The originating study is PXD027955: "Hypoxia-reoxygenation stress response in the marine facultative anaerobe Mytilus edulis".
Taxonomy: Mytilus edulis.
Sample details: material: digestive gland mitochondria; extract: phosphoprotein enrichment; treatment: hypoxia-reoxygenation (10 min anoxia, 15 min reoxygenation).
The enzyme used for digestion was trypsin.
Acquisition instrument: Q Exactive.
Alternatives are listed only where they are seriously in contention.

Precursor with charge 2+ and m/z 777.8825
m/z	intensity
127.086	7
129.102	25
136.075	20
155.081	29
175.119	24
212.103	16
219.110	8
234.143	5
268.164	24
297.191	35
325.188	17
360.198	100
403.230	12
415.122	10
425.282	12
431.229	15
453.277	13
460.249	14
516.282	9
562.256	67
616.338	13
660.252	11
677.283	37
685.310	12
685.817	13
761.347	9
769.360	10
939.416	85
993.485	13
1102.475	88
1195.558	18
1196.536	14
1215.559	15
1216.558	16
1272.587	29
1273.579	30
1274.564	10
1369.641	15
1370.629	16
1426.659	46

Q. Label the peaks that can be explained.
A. 360.198 [y3], 1102.475 [y9], 939.416 [y8], 562.256 [y5], 1426.659 [y13], 677.283 [y6], 155.081 [int(GP)], 1272.587 [y11], 268.164 [int(PGL)], 175.119 [y1], 136.075 [immonium Y], 1195.558 [b11], 325.188 [int(GPGL)], 212.103 [int(GPG)], 1216.558 [y10 isotope], 1369.641 [y12], 1215.559 [y10], 431.229 [b8-NH3++], 616.338 [b6], 453.277 [b5], 425.282 [a5], 660.252 [y6-NH3], 769.360 [prec-NH3++], 127.086 [int(GP-CO)]

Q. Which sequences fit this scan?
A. KGPGLYYVDSDGQR (secure)

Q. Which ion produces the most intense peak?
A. The annotation at m/z 360.198 is y3, which stands for the last 3 residues (GQR), charge 1+.